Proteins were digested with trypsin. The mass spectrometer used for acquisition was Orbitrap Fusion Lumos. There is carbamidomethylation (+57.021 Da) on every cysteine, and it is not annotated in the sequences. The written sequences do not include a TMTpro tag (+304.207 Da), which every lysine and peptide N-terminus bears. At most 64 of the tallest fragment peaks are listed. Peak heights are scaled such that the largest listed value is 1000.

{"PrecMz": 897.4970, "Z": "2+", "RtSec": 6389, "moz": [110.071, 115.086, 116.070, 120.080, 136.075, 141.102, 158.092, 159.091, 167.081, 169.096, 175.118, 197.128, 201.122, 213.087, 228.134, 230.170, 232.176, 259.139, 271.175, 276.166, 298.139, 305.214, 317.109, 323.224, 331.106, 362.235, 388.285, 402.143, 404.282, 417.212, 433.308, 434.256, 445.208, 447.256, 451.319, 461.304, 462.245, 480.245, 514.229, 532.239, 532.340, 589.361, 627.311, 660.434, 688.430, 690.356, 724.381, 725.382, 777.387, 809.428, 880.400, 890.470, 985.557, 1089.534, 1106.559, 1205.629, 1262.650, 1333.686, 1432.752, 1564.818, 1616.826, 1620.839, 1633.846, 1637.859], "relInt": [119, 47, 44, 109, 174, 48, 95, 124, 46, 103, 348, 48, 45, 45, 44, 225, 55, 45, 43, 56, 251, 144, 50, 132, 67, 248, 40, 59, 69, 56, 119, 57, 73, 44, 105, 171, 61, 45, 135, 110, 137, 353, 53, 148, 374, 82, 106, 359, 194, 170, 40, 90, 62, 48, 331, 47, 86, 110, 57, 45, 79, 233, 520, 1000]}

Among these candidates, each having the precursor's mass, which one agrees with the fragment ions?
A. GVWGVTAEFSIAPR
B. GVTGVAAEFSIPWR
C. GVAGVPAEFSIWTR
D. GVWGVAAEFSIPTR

Answer: C
How many b and y ions match? 6 for A, 5 for B, 15 for C and 6 for D.

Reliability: high
Marked peaks:
175.118 → y1
276.166 → y2
462.245 → y3
809.428 → y6
1106.559 → y9
1205.629 → y10
1262.650 → y11
1333.686 → y12
1432.752 → y13
362.235 → b1
461.304 → b2
532.340 → b3
589.361 → b4
688.430 → b5
985.557 → b8
158.092 → y1-NH3
259.139 → y2-NH3
1089.534 → y9-NH3
433.308 → a2
660.434 → a5
228.134 → internal VAG
298.139 → internal PAE
445.208 → internal PAEF
532.239 → internal PAEFS
120.080 → F immonium
159.091 → W immonium
305.214 → cleaved tag